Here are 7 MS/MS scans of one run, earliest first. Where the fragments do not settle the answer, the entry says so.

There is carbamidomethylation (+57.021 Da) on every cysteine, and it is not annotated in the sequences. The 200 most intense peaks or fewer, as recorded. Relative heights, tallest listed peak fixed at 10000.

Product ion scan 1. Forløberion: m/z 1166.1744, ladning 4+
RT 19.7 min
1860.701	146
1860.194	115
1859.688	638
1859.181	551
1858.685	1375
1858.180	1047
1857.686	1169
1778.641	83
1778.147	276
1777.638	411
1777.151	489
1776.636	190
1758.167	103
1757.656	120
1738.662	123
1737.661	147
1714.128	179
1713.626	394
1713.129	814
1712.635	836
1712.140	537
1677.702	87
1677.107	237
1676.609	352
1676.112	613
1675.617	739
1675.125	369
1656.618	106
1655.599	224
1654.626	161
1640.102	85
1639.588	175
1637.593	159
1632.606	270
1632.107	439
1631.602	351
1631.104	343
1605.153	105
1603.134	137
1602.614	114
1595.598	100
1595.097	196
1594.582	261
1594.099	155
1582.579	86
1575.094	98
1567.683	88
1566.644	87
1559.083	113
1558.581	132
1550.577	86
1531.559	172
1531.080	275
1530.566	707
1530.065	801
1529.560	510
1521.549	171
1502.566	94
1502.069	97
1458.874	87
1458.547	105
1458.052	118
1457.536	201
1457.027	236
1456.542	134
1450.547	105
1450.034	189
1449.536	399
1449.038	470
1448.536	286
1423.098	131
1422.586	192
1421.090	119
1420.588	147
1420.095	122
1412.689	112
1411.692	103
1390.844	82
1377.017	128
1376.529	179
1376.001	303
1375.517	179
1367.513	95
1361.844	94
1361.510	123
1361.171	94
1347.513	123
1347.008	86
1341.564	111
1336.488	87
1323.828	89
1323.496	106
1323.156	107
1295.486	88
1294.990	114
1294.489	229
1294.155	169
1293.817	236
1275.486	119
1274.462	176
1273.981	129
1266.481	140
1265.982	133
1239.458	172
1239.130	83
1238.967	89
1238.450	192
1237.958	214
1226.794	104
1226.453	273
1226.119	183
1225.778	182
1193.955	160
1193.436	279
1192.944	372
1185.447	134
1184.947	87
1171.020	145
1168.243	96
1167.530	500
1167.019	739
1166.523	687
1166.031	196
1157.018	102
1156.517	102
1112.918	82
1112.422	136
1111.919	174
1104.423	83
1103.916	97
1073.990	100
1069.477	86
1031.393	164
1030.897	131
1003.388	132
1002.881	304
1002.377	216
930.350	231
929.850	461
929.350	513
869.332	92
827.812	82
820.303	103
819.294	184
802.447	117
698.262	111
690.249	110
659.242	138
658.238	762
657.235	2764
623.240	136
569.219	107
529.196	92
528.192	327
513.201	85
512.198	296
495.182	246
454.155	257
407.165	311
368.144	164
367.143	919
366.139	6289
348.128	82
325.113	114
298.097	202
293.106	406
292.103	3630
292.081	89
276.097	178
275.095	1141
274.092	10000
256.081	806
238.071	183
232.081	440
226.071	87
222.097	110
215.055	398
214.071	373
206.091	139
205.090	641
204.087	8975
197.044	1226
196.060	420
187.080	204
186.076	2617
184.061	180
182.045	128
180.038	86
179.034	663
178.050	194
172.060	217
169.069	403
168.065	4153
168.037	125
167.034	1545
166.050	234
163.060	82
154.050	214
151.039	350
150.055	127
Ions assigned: 623.24: y5 | 298.10: b2 | 214.07: b3^2 | 168.07: ox HexNAc-2H2O | 186.08: ox HexNAc-H2O | 204.09: ox HexNAc | 274.09: ox NeuAc-H2O | 292.10: ox NeuAc | 366.14: ox HexHexNAc | 512.20: ox HexHexNAcFuc | 528.19: ox Hex2HexNAc | 657.24: ox HexHexNAcNeuAc | 929.35: Y1^2 | 1002.38: Y1+Fuc^2 | 1030.90: Y2^2 | 1111.92: Y3^2 | 1192.94: Y4^2 | 1273.98: Y5^2 | 1654.63: Y0 | 1857.69: Y1 | 169.07: ox HexNAc-2H2O 13C | 187.08: ox HexNAc-H2O 13C | 205.09: ox HexNAc 13C | 206.09: ox HexNAc 13C2 | 275.10: ox NeuAc-H2O 13C | 276.10: ox NeuAc-H2O 13C2 | 293.11: ox NeuAc 13C | 367.14: ox HexHexNAc 13C | 368.14: ox HexHexNAc 13C2 | 513.20: ox HexHexNAcFuc 13C | 529.20: ox Hex2HexNAc 13C | 658.24: ox HexHexNAcNeuAc 13C | 659.24: ox HexHexNAcNeuAc 13C2 | 929.85: Y1^2 13C | 930.35: Y1^2 13C2 | 1002.88: Y1+Fuc^2 13C | 1003.39: Y1+Fuc^2 13C2 | 1031.39: Y2^2 13C | 1112.42: Y3^2 13C | 1112.92: Y3^2 13C2 | 1193.44: Y4^2 13C | 1858.69: Y1 13C | 1859.69: Y1 13C2 | 1860.70: Y1 13C3
Proposed sequence: CHEGN(+3007.06)GTFECGACR [0.90]
PTMs: an N-glycan of composition HexNAc5Hex6Fuc1NeuAc3 on N5; Calculated monoisotopic mass: 4660.6662 Da; Observed mass: 4660.668 Da

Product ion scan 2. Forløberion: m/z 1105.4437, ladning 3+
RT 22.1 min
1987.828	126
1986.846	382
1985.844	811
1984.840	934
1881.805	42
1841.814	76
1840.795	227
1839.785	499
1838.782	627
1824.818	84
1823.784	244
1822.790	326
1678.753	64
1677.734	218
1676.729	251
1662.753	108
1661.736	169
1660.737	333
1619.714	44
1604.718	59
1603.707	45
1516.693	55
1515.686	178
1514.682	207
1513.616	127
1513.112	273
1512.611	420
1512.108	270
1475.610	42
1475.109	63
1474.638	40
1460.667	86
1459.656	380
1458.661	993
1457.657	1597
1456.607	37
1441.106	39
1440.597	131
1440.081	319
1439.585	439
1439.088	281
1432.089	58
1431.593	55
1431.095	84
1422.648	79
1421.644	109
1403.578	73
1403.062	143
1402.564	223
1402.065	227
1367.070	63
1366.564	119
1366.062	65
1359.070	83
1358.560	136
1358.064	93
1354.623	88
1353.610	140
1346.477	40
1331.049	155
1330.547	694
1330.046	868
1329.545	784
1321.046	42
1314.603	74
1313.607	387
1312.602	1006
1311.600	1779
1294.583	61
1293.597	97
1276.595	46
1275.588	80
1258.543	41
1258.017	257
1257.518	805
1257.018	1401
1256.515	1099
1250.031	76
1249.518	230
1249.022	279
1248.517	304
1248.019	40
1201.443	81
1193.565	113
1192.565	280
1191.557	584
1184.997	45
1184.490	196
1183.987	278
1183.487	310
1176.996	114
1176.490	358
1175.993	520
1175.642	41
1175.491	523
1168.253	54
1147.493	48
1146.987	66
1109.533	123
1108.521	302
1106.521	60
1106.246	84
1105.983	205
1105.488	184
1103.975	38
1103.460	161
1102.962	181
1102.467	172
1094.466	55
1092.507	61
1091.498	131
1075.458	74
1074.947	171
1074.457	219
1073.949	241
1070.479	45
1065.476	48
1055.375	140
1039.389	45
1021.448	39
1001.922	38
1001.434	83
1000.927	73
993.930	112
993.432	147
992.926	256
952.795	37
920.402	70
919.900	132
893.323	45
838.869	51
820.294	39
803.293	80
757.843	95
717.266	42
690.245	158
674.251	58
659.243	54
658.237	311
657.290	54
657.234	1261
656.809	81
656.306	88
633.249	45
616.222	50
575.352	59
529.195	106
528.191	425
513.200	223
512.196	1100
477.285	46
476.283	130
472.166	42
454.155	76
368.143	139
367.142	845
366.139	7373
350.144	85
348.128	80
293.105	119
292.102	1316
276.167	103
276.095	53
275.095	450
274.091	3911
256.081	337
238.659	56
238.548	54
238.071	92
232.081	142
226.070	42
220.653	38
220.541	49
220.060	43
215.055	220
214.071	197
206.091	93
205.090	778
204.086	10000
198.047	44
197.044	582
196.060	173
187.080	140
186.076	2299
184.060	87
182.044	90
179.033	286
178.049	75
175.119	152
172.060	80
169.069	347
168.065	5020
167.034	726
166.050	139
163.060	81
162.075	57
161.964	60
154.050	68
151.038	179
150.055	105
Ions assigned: 175.12: y1 | 276.17: y2 | 476.28: y4 | 168.07: ox HexNAc-2H2O | 186.08: ox HexNAc-H2O | 204.09: ox HexNAc | 274.09: ox NeuAc-H2O | 292.10: ox NeuAc | 366.14: ox HexHexNAc | 512.20: ox HexHexNAcFuc | 528.19: ox Hex2HexNAc | 657.23: ox HexHexNAcNeuAc | 919.90: Y4^2 | 1108.52: Y0 | 1311.60: Y1 | 1457.66: Y1+Fuc | 1514.68: Y2 | 1660.74: Y2+Fuc | 1676.73: Y3 | 1838.78: Y4 | 169.07: ox HexNAc-2H2O 13C | 187.08: ox HexNAc-H2O 13C | 205.09: ox HexNAc 13C | 206.09: ox HexNAc 13C2 | 275.10: ox NeuAc-H2O 13C | 276.10: ox NeuAc-H2O 13C2 | 293.11: ox NeuAc 13C | 367.14: ox HexHexNAc 13C | 368.14: ox HexHexNAc 13C2 | 477.29: y4 13C | 513.20: ox HexHexNAcFuc 13C | 529.20: ox Hex2HexNAc 13C | 658.24: ox HexHexNAcNeuAc 13C | 659.24: ox HexHexNAcNeuAc 13C2 | 920.40: Y4^2 13C | 1109.53: Y0 13C | 1312.60: Y1 13C | 1313.61: Y1 13C2 | 1314.60: Y1 13C3 | 1458.66: Y1+Fuc 13C | 1459.66: Y1+Fuc 13C2 | 1460.67: Y1+Fuc 13C3 | 1515.69: Y2 13C | 1516.69: Y2 13C2 | 1661.74: Y2+Fuc 13C | 1662.75: Y2+Fuc 13C2 | 1677.73: Y3 13C | 1839.79: Y4 13C | 1840.80: Y4 13C2
Proposed sequence: GCMANVTVTR with an N-glycan of about 2206 Da, composition not settled [0.90]
Observed mass: 3313.309 Da

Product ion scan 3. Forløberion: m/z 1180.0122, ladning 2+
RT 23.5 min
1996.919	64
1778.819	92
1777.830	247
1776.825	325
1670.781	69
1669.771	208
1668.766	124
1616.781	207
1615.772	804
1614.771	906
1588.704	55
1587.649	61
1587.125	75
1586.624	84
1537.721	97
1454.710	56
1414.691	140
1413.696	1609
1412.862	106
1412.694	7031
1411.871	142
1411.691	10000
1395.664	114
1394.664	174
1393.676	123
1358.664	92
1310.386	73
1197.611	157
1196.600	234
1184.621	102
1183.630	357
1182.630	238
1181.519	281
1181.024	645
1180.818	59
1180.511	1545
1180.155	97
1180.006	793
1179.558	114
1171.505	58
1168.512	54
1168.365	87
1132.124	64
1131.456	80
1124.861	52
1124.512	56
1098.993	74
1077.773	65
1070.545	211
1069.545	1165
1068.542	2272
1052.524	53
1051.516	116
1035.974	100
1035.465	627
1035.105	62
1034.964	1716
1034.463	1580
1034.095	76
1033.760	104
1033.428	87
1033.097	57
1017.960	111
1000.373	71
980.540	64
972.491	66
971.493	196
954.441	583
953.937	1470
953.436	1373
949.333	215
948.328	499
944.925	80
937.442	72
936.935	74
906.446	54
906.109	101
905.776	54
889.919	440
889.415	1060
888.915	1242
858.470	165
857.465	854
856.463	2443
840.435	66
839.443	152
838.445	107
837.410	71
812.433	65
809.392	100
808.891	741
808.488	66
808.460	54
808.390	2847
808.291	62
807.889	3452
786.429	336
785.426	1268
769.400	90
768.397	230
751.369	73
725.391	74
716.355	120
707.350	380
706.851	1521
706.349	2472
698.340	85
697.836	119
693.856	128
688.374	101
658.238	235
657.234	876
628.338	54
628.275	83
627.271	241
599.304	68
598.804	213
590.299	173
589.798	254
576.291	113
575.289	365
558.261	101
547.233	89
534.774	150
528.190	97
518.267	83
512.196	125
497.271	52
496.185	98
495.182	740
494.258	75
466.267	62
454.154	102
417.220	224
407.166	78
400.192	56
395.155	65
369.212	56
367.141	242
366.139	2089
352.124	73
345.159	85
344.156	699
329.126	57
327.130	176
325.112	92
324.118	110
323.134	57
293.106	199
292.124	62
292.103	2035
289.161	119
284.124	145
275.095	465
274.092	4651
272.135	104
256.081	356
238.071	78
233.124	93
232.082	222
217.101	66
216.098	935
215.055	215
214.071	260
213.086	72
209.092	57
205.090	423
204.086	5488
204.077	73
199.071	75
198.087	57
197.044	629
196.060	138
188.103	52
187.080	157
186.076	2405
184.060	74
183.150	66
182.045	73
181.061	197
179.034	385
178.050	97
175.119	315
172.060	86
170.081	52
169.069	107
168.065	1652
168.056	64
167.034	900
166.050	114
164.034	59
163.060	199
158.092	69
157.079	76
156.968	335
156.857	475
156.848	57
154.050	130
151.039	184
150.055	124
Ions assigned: 175.12: y1 | 289.16: y2 | 417.22: y4 | 575.29: y6 | 688.37: y7 | 785.43: y8 | 856.46: y9 | 971.49: y10 | 1068.54: y11 | 534.77: y11^2 | 1196.60: y12 | 598.80: y12^2 | 216.10: b2 | 344.16: b3 | 627.27: b6 | 272.14: y2-NH3 | 558.26: y6-NH3 | 768.40: y8-NH3 | 838.45: y9-H2O | 839.44: y9-NH3 | 1051.52: y11-NH3 | 589.80: y12-H2O^2 | 327.13: b3-NH3 | 168.07: ox HexNAc-2H2O | 186.08: ox HexNAc-H2O | 204.09: ox HexNAc | 274.09: ox NeuAc-H2O | 292.10: ox NeuAc | 366.14: ox HexHexNAc | 657.23: ox HexHexNAcNeuAc | 706.35: Y0^2 | 807.89: Y1^2 | 1411.69: Y0 | 1614.77: Y1 | 1180.01: prec^2 | 213.09: PD internal | 284.12: PDA internal | 369.21: PLGT internal | 494.26: PDAPL internal | 497.27: PLGTGA internal | 169.07: ox HexNAc-2H2O 13C | 187.08: ox HexNAc-H2O 13C | 205.09: ox HexNAc 13C | 217.10: b2 13C | 275.10: ox NeuAc-H2O 13C | 293.11: ox NeuAc 13C | 345.16: b3 13C | 367.14: ox HexHexNAc 13C | 576.29: y6 13C | 590.30: y12-H2O^2 13C | 599.30: y12^2 13C | 628.28: b6 13C | 658.24: ox HexHexNAcNeuAc 13C | 706.85: Y0^2 13C | 707.35: Y0^2 13C2 | 769.40: y8-NH3 13C | 786.43: y8 13C | 808.39: Y1^2 13C | 808.89: Y1^2 13C2 | 809.39: Y1^2 13C3 | 857.47: y9 13C | 858.47: y9 13C2 | 972.49: y10 13C | 1052.52: y11-NH3 13C | 1069.55: y11 13C | 1070.55: y11 13C2 | 1180.51: prec^2 13C | 1197.61: y12 13C | 1412.69: Y0 13C | 1413.70: Y0 13C2 | 1414.69: Y0 13C3 | 1615.77: Y1 13C | 1616.78: Y1 13C2
Proposed sequence: SQQPDAPLGTGANR and O-linked sugar of composition HexNAc1Hex1NeuAc2 (+947.323 Da), position not fixed by the fragments [0.90]
Observed mass: 2358.010 Da

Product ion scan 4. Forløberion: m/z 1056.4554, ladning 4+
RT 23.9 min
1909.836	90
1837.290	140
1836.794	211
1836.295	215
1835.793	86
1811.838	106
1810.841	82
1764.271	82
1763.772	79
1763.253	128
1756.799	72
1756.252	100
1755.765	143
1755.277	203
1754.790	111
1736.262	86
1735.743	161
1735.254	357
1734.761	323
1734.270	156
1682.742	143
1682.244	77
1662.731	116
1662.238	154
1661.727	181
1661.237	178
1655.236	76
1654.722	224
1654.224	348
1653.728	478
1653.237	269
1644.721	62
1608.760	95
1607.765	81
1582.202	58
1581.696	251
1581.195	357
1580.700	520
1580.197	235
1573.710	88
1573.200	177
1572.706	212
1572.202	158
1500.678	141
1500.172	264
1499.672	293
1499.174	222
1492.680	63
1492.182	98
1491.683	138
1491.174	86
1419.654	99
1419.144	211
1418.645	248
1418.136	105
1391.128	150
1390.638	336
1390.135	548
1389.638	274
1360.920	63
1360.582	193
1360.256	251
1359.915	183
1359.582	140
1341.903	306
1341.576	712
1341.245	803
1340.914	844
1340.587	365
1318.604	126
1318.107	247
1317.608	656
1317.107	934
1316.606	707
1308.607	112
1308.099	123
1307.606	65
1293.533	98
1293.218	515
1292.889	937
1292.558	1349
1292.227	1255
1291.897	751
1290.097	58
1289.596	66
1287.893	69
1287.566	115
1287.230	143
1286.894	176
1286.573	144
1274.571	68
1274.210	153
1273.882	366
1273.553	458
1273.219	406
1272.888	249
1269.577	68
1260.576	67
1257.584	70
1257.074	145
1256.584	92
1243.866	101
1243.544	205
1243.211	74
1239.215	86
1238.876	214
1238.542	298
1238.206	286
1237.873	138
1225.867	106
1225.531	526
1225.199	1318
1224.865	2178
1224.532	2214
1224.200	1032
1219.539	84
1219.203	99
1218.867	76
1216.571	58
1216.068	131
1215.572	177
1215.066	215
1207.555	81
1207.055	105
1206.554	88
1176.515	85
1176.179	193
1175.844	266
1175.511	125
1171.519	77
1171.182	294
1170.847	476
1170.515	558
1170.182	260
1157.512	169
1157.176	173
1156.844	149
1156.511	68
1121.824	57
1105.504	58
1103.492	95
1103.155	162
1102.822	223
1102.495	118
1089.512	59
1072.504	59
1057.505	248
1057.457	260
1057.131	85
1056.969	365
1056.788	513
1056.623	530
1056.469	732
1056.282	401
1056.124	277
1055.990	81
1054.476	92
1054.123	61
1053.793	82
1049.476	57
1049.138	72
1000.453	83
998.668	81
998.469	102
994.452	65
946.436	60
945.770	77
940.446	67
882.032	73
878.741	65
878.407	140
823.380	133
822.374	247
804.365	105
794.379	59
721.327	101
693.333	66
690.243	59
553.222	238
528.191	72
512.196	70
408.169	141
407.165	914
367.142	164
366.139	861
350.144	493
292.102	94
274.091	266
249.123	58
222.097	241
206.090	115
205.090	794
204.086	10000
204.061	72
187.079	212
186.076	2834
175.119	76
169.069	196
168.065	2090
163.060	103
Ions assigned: none
Proposed sequence: not identified
Observed mass: 4221.792 Da

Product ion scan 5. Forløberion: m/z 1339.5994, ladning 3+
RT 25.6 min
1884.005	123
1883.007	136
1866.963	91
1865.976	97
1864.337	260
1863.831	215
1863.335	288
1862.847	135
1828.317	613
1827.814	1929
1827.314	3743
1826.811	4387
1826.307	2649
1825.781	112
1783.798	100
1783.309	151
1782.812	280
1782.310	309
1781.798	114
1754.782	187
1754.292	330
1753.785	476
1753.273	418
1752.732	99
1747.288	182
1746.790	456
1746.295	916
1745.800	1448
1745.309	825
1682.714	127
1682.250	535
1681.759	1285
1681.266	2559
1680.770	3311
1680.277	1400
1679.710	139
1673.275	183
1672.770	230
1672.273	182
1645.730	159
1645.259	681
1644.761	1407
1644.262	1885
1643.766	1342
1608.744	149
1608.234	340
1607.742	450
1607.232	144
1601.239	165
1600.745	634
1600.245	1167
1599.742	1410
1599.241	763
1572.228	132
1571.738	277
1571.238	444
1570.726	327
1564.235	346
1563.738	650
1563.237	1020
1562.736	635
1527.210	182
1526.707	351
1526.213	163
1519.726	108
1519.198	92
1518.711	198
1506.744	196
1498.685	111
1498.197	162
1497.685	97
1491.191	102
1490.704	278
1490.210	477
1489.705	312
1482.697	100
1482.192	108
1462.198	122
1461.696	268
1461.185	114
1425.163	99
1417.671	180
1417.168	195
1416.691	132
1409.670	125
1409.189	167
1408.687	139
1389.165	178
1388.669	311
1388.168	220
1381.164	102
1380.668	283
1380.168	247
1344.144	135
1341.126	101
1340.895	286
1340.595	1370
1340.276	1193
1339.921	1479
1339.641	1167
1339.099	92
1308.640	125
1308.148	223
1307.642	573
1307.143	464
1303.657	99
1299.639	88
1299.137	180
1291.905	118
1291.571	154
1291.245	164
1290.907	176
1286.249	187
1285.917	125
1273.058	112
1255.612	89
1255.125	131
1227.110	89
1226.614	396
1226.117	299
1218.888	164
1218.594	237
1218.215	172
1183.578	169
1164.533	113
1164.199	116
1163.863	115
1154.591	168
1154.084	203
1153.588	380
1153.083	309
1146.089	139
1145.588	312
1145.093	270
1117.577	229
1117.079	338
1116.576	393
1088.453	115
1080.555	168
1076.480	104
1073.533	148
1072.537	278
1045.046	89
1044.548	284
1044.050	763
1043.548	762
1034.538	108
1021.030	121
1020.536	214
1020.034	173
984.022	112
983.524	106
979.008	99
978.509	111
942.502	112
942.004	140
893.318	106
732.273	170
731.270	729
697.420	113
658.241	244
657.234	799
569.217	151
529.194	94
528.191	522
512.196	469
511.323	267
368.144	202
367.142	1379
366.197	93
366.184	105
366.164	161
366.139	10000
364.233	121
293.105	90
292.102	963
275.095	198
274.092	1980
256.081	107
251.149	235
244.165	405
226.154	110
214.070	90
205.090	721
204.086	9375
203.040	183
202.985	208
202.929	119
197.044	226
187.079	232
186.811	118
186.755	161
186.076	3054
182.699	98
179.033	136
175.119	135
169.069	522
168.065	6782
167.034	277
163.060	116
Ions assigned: 244.17: y2 | 511.32: y5 | 697.42: y7 | 251.15: b2 | 364.23: b3 | 226.15: y2-H2O | 168.07: ox HexNAc-2H2O | 186.08: ox HexNAc-H2O | 204.09: ox HexNAc | 366.14: ox HexHexNAc | 512.20: ox HexHexNAcFuc | 528.19: ox Hex2HexNAc | 942.00: Y0^2 | 1043.55: Y1^2 | 1116.58: Y1+Fuc^2 | 1145.09: Y2^2 | 1226.12: Y3^2 | 1307.14: Y4^2 | 1388.17: Y5^2 | 1883.01: Y0 | 169.07: ox HexNAc-2H2O 13C | 187.08: ox HexNAc-H2O 13C | 205.09: ox HexNAc 13C | 529.19: ox Hex2HexNAc 13C | 942.50: Y0^2 13C | 1044.05: Y1^2 13C | 1044.55: Y1^2 13C2 | 1045.05: Y1^2 13C3 | 1117.08: Y1+Fuc^2 13C | 1117.58: Y1+Fuc^2 13C2 | 1145.59: Y2^2 13C | 1146.09: Y2^2 13C2 | 1226.61: Y3^2 13C | 1227.11: Y3^2 13C2 | 1307.64: Y4^2 13C | 1308.15: Y4^2 13C2 | 1308.64: Y4^2 13C3 | 1388.67: Y5^2 13C | 1389.17: Y5^2 13C2 | 1884.01: Y0 13C
Proposed sequence: LHINHNNLTESVGPLPK with an N-glycan of about 2134 Da, composition not settled [0.90]
Observed mass: 4015.776 Da

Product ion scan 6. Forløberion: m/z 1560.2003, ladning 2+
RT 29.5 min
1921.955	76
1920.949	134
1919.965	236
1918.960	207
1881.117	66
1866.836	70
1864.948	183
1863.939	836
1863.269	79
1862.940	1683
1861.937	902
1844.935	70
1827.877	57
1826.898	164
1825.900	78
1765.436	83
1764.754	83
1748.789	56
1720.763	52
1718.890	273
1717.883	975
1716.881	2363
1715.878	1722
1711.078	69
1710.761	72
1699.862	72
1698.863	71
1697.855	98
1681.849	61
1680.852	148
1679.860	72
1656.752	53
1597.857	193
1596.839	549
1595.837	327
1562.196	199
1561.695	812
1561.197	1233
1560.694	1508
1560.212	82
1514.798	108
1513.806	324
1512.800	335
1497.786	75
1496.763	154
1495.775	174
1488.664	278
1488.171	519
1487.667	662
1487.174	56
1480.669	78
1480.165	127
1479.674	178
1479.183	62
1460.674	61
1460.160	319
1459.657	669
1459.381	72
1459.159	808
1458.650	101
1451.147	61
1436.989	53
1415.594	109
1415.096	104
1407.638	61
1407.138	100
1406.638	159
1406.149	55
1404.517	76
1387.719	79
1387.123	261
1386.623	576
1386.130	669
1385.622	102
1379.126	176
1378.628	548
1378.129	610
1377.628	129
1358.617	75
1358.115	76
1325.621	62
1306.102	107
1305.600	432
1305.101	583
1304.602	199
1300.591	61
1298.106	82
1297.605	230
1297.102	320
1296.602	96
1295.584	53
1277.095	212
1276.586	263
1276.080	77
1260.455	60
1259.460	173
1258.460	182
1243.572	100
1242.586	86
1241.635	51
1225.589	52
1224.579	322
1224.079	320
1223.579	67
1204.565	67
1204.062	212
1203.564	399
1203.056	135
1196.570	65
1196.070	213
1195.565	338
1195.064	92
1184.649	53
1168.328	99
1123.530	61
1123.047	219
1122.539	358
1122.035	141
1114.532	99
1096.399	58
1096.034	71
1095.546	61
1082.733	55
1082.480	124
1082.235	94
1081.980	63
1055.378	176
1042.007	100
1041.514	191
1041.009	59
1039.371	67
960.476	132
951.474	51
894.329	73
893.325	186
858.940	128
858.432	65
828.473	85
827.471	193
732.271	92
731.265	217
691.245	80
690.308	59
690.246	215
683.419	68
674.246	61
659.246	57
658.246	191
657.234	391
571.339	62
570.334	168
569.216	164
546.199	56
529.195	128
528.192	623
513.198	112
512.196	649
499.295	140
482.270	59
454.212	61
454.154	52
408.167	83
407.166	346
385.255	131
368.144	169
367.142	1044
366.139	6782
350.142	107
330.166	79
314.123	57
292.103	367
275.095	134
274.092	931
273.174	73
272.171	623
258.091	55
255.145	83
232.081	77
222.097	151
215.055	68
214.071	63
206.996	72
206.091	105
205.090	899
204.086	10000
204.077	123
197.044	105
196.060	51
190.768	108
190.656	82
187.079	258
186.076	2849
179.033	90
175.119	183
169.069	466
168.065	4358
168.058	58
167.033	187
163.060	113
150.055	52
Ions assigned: 175.12: y1 | 272.17: y2 | 385.26: y3 | 499.30: y4 | 570.33: y5 | 827.47: y8 | 168.07: ox HexNAc-2H2O | 186.08: ox HexNAc-H2O | 204.09: ox HexNAc | 366.14: ox HexHexNAc | 512.20: ox HexHexNAcFuc | 528.19: ox Hex2HexNAc | 1122.04: Y4^2 | 1203.06: Y5^2 | 1512.80: Y0 | 1715.88: Y1 | 1861.94: Y1+Fuc | 1918.96: Y2 | 330.17: TDI internal | 169.07: ox HexNAc-2H2O 13C | 187.08: ox HexNAc-H2O 13C | 205.09: ox HexNAc 13C | 206.09: ox HexNAc 13C2 | 273.17: y2 13C | 367.14: ox HexHexNAc 13C | 368.14: ox HexHexNAc 13C2 | 513.20: ox HexHexNAcFuc 13C | 529.20: ox Hex2HexNAc 13C | 571.34: y5 13C | 828.47: y8 13C | 1122.54: Y4^2 13C | 1123.05: Y4^2 13C2 | 1513.81: Y0 13C | 1514.80: Y0 13C2 | 1716.88: Y1 13C | 1717.88: Y1 13C2 | 1718.89: Y1 13C3 | 1862.94: Y1+Fuc 13C | 1863.94: Y1+Fuc 13C2 | 1864.95: Y1+Fuc 13C3 | 1919.97: Y2 13C
Proposed sequence: ITDIENGSLANIPR with an N-glycan of about 1607 Da, composition not settled [0.90]
Observed mass: 3118.386 Da

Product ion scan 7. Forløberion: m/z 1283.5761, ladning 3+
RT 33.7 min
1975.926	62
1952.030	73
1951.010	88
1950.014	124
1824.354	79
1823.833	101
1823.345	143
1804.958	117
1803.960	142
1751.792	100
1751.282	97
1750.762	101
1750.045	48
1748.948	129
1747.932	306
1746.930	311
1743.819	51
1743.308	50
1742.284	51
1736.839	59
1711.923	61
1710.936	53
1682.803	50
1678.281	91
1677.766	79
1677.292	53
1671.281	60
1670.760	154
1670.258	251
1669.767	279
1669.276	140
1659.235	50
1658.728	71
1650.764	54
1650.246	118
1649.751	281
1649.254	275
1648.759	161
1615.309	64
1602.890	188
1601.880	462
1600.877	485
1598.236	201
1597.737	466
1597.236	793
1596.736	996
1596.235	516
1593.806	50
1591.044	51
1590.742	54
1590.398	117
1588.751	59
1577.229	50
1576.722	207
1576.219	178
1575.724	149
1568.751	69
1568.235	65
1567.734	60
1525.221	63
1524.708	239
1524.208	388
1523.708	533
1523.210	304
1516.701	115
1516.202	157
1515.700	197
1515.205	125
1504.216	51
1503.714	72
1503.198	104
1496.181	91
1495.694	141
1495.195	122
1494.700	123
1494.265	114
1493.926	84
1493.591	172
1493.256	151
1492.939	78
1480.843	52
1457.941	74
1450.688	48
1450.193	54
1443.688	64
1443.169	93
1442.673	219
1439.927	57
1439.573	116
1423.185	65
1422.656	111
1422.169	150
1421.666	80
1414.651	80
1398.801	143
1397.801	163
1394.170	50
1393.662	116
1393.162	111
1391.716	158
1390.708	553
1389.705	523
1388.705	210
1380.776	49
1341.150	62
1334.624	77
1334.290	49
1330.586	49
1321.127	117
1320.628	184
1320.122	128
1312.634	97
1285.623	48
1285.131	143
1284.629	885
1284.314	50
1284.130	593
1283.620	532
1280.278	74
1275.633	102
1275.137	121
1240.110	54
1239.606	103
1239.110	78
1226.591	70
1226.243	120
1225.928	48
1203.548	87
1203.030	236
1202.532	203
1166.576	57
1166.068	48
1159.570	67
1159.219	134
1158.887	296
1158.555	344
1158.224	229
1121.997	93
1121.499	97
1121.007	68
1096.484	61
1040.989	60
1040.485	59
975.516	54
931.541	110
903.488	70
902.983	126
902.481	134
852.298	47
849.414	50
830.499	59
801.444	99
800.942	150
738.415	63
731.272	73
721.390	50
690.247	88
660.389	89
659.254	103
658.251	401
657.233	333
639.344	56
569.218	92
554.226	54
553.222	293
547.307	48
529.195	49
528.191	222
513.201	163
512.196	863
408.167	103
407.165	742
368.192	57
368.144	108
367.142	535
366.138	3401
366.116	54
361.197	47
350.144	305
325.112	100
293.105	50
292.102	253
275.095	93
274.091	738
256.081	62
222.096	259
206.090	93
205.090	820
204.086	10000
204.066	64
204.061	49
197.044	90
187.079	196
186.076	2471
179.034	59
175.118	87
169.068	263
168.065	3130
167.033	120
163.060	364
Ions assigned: none
Proposed sequence: not identified
Observed mass: 3847.706 Da

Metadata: The digesting enzyme was trypsin. Fragmentation used: HCD.